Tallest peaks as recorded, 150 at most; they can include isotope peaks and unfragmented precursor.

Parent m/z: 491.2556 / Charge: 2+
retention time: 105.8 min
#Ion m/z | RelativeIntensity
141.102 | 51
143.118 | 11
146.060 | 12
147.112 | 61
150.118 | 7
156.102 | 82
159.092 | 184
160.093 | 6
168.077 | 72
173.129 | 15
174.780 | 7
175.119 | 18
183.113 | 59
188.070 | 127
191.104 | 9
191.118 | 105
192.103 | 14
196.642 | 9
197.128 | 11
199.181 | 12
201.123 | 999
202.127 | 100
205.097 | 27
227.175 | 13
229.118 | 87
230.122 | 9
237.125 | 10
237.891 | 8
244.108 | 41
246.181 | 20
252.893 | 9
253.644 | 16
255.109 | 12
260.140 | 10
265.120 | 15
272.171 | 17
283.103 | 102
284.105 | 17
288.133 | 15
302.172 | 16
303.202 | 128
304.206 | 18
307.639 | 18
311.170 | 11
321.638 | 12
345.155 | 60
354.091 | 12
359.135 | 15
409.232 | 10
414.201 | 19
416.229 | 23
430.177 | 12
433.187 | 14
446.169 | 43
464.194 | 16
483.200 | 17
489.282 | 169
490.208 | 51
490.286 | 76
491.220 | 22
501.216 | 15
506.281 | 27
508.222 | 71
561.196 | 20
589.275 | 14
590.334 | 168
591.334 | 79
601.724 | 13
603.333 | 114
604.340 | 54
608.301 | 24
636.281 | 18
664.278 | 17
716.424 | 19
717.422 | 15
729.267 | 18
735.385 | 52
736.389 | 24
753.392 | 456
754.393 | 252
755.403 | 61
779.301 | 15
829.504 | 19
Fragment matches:
a2: 201.123
y6: 753.392
y6 isotope: 754.393
Imm-W: 159.092
y4: 489.282
y5: 590.334
y3: 303.202
a2 isotope: 202.127
b2: 229.118
y5 isotope: 591.334
y4 isotope: 490.286
YTWG internal: 508.222
y1: 147.112
y6 2nd isotope: 755.403
TWG internal: 345.155
y6-H2O: 735.385
WG internal: 244.108
y6-H2O isotope: 736.389
y2: 246.181
y3 isotope: 304.206
TW internal: 288.133
YT internal: 265.120
YT-CO internal: 237.125
TW-CO internal: 260.140
b2 isotope: 230.122
Imm-W isotope: 160.093
Ranking:
* DIYTWGVK (prob. 99%)
Modifications: none
Precursor error: -0.1 ppm
Share of listed intensity explained: 67%
Cleavages seen: 6 of 7
Observed mass: 980.497 Da
Order not fixed by the main ion series: D1-I2

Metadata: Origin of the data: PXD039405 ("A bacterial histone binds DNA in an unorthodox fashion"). Recorded for this sample: organism: Bdellovibrio bacteriovorus; material: cells; extract: whole cell extract; method: Q Exactive, HCD, 120 min gradient. Protein cleavage by trypsin. The data were collected using HCD fragmentation.